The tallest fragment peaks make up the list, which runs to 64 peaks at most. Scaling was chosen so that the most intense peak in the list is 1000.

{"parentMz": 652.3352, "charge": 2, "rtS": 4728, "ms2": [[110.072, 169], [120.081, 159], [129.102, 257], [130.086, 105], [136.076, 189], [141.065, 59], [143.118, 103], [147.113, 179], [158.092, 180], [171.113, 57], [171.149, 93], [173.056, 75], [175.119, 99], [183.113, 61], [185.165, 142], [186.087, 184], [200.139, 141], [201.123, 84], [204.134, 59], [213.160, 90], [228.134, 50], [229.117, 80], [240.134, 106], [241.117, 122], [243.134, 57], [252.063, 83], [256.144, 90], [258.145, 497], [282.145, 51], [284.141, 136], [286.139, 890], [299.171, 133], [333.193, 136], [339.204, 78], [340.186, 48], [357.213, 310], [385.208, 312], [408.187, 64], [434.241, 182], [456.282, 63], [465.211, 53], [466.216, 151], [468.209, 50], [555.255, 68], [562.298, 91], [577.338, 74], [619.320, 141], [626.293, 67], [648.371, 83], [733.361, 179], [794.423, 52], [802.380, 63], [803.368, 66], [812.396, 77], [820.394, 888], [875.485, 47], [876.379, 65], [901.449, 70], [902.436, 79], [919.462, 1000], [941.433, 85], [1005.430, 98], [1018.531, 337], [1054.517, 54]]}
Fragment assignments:
y1-H2O 129.102
y1-NH3 130.086
GL-CO internal 143.118
y1 147.113
GQ-CO internal 158.092
GL internal 171.113
b2 173.056
LV-CO internal 185.165
GQ internal 186.087
LV internal 213.160
a3 258.145
b3 286.139
y2 333.193
a4 357.213
b4 385.208
y3 434.241
y4 562.298
y5 619.320
y6 733.361
y7-H2O 802.380
y7-NH3 803.368
y7 820.394
y8-H2O 901.449
y8-NH3 902.436
y8 919.462
y9 1018.531
Potential peptides:
* N(deam)GLVVSNGQTWK, probability 98%
Elemental formula: C57H90N16O19
Monoisotopic mass: 1302.6568 Da
Share of listed intensity explained: 67%
Bond coverage: 10 of 11
Source protein: Cytochrome P450 2J5 (Cyp2j5, O54749)
Position in protein: 124-135
Protein's organism: Mus musculus
Precursor neutral mass: 1302.656 Da
Order not fixed by the main ion series: N1-G2

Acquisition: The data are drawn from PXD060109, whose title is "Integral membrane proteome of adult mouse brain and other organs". Species: Mus musculus. Recorded for this sample: genotype: wild type; material: kidney; extract: integral membrane fraction (carbonate-extracted); time: adult. Digestion was done with trypsin.